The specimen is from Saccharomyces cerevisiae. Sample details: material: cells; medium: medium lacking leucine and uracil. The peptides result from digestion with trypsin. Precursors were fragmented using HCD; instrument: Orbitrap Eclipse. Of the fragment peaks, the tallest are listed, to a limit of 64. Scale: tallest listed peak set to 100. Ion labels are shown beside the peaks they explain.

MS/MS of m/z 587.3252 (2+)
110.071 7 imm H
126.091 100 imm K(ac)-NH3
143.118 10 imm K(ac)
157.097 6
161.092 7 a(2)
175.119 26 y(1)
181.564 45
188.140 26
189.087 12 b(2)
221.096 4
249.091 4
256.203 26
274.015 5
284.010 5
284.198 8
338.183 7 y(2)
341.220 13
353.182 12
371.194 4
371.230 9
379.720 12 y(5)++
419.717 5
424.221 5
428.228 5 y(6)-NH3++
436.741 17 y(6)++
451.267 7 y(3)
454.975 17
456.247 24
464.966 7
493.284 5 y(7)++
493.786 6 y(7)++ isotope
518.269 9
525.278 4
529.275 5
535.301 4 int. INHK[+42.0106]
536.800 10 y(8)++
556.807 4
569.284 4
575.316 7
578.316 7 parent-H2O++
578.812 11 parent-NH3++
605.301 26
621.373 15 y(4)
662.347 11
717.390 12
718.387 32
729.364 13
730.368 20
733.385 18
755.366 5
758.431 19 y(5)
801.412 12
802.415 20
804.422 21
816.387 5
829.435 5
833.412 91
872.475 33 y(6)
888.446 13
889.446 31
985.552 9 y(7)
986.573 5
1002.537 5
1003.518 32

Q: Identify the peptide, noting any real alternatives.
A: TSINHK[+42.0106]IYR (99%)

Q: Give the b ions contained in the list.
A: b2.